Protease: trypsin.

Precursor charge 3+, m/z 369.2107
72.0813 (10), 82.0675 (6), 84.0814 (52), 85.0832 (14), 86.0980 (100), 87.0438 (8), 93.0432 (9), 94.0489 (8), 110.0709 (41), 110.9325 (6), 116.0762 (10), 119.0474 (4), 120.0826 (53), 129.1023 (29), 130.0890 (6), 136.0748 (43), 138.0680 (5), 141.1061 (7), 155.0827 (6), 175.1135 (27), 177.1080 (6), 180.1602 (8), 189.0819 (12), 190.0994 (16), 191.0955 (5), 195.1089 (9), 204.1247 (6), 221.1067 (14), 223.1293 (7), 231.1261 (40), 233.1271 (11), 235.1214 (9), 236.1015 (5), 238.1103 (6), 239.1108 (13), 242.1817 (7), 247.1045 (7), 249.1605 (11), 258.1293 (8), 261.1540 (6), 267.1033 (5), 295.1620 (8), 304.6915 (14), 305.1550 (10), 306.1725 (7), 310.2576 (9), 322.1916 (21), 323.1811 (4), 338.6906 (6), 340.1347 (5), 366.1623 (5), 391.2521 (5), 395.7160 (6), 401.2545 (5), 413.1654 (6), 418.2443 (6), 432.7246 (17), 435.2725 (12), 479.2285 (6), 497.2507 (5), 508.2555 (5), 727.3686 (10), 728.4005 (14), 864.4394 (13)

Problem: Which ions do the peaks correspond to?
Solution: 175.1135 -> y1 +R, 322.1916 -> y2 +F, 435.2725 -> y3 +L, 727.3686 -> y5 +EY, 864.4394 -> y6 +H, 432.7246 -> y6^2+, 242.1817 -> b2 +LK, 305.1550 -> y2-17, 418.2443 -> y3-17, 84.0814 -> immonium K-17, 86.0980 -> immonium L/I, 110.0709 -> immonium H, 120.0826 -> immonium F, 136.0748 -> immonium Y

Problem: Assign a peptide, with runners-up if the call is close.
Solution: LKHEYLFR (confidence 0.99)

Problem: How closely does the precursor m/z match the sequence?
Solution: Theory gives m/z 369.2099; the error is then +2.0 ppm.

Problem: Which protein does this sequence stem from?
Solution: Multiple inositol polyphosphate phosphatase 1 (LOC724619, A0A7M7MSW0), residues 194 to 201.

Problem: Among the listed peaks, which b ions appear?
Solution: b2.

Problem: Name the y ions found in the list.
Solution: y1, y2, y3, y5 and y6.